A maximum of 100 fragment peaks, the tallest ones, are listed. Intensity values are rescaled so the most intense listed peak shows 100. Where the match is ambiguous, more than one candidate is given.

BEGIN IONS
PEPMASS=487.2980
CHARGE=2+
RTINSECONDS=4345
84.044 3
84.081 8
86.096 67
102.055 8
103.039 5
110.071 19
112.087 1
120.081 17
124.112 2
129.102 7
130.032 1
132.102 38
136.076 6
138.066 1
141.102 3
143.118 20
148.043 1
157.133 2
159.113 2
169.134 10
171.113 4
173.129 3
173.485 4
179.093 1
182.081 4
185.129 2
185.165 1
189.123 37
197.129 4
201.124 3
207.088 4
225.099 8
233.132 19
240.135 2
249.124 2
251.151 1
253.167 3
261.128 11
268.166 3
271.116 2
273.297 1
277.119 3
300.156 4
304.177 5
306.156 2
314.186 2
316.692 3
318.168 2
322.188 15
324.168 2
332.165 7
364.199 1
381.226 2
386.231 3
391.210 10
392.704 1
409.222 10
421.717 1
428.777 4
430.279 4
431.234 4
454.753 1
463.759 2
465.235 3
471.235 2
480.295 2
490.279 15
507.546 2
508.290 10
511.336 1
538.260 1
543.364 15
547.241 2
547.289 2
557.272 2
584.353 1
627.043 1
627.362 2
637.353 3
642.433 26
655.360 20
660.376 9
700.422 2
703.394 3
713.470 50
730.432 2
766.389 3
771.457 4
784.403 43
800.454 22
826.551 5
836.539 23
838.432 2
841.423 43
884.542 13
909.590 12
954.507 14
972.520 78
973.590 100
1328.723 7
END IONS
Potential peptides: {"TMVVLRAAI": "98%"}
Modified residues: none | Formula: C43H80N12O11S | Bonds covered: 6 of 8 | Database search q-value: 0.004 | Taxon: Homo sapiens | Observed mass: 972.581 Da | Residues whose order the peaks leave open: T1-V3
Peak annotations:
86.096: immonium L/I
112.087: immonium R-NH3
132.102: y(1)
332.165: b(3)
386.231: b(7)++
430.279: y(4)
431.234: b(4)
543.364: y(5)
642.433: y(6)
700.422: b(6)
771.457: b(7)
973.590: p
Probable second peptide in the scan: ALHSVFEGL, 2+, precursor 486.76. Ions: b(2) 185.129, y(2) 189.123, y(3) 318.168, b(3) 322.188, b(4) 409.222, y(4) 465.235, b(5) 508.290, b(6) 655.360, b(7) 784.403, b(8) 841.423

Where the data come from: Sample from Homo sapiens. These are peptides measured without any protease digest. Instrument of acquisition: Orbitrap Fusion.